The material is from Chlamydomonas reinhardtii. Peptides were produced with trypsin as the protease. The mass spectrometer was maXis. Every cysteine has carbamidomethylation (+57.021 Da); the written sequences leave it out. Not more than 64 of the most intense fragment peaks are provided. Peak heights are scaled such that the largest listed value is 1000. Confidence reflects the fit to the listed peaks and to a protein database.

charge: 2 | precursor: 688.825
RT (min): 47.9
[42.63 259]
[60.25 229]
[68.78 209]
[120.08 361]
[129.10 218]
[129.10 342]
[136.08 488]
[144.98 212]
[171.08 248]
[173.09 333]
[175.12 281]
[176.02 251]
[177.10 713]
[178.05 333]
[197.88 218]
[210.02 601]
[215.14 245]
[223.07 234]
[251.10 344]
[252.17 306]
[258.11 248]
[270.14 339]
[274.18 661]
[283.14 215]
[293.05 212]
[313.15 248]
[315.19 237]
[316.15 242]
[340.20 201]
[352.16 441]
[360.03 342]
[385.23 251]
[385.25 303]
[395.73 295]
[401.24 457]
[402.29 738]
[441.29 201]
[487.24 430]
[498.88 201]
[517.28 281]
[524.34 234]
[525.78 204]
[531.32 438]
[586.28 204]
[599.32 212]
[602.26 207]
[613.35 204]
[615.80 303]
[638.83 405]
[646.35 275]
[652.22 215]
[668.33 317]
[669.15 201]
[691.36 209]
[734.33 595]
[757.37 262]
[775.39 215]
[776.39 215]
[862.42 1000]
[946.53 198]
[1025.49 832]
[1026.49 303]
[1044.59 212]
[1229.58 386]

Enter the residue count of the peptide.
11 residues in total.

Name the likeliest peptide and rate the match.
FGFYSEDEVRK, firm

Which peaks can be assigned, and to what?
{"imm(F)": 120.08, "imm(Y)": 136.08, "a2": 177.10, "b3": 352.16, "y3-NH3": 385.25, "y3": 402.29, "y4": 531.32, "b5": 602.26, "y5": 646.35, "y6": 775.39, "y6 iso1": 776.39, "y7": 862.42, "y8": 1025.49, "y10": 1229.58}

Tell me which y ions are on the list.
y3, y4, y5, y6, y7, y8 and y10.

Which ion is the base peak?
That's y7 at m/z 862.42, in other words the last 7 residues (SEDEVRK), charge 1+.